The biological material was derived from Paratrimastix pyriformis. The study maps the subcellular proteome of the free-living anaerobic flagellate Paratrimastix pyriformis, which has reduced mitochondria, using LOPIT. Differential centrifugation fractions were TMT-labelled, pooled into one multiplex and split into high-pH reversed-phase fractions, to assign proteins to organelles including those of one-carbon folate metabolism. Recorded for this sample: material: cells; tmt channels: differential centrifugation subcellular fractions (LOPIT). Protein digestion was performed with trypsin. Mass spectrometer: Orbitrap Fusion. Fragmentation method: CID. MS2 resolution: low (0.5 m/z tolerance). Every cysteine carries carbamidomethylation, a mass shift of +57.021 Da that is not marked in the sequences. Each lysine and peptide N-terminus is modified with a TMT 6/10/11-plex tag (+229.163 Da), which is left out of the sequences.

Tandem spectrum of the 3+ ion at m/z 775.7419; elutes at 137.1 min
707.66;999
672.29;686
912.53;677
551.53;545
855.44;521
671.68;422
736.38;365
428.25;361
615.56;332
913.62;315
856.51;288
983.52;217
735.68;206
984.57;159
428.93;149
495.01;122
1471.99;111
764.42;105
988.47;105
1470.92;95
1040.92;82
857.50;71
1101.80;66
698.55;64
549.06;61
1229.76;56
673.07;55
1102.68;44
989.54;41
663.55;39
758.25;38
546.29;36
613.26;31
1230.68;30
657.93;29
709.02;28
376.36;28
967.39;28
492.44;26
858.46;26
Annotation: b11^2 707.66; b10^2 672.29; y9 912.53; b8^2 551.53; y8 855.44; b12^2 736.38; y8^2 428.25; b9^2 615.56; y9 iso1 913.62; y8 iso1 856.51; y10 983.52; y10 iso1 984.57; b7^2 495.01; b7 988.47; b12 1470.92; b18^2 1040.92; b8 1101.80; b11-H2O^2 698.55; y11^2 549.06; b9 1229.76; b8 iso1 1102.68; b7 iso1 989.54; y5 546.29; b9 iso1 1230.68; y10^2 492.44
Putative IDs:
1) VNAVEDMLQIAGPPDSNVAR: very strong, 99%
Chemical formula: C96[13C]4H166N27[15N]O33S
Monoisotopic mass: 2324.1997 Da
Neutral mass: 2324.204 Da
Order not shown by the fragments: V1-M7, P13-D15, S16-V18, A19-R20